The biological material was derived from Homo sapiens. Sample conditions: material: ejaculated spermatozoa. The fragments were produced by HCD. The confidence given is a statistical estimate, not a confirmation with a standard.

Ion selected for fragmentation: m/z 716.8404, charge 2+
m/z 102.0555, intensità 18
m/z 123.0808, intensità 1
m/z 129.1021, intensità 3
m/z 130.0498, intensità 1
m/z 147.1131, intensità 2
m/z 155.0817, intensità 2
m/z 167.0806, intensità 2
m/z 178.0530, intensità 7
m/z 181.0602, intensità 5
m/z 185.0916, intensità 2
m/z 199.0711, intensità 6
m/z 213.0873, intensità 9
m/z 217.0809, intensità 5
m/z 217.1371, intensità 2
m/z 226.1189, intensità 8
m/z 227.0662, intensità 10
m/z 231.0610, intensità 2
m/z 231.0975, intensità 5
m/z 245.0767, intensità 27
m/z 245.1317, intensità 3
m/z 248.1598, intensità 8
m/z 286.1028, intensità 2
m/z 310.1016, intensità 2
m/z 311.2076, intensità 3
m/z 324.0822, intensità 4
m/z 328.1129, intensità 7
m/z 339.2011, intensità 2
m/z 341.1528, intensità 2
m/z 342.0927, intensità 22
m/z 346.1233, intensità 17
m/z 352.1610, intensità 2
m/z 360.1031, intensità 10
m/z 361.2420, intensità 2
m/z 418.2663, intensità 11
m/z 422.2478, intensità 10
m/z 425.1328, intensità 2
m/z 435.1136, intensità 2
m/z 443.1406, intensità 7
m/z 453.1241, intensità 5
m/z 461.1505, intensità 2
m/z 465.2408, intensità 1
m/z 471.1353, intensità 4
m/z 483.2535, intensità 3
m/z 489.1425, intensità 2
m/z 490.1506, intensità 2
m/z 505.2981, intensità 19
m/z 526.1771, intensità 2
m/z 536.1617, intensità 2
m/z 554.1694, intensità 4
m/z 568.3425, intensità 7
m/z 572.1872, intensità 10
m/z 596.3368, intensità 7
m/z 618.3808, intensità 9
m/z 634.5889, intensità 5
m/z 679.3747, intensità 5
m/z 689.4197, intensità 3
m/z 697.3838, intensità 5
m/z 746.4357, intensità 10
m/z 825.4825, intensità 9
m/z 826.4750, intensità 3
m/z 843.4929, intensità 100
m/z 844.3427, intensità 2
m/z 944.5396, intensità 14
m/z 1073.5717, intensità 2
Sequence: EDDETPGALSGLTK - 99%
Calculated monoisotopic mass: 1431.6729 Da; Precursor error: -4.7 ppm; Source protein: A-kinase anchor protein 3 (AKAP3, O75969); Taxon: Homo sapiens; Observed mass: 1431.666 Da; Order taken from the database: E1-D2
Ion assignments: 843.4929 -> y9+, 245.0767 -> b2+, 342.0927 -> b3-H2O+, 505.2981 -> y5+, 102.0555 -> a1+, 346.1233 -> int(DET), 944.5396 -> y10+, 418.2663 -> y4+, 227.0662 -> b2-H2O+, 746.4357 -> y8+, 572.1872 -> b5-H2O+, 360.1031 -> b3+, 422.2478 -> y9++, 825.4825 -> y9-H2O+, 618.3808 -> y6+, 213.0873 -> int(ET-H2O), 248.1598 -> y2+, 226.1189 -> int(PGA), 328.1129 -> int(DET-H2O), 231.0975 -> int(ET), 217.0809 -> a2+, 471.1353 -> b4-H2O+, 129.1021 -> y1-H2O+, 826.4750 -> y9-NH3+, 483.2535 -> int(PGALSG), 689.4197 -> y7+, 461.1505 -> a4+, 231.0610 -> int(DD), 339.2011 -> int(PGAL), 147.1131 -> y1+, 489.1425 -> b4+, 1073.5717 -> y11+, 155.0817 -> int(PG), 361.2420 -> y3+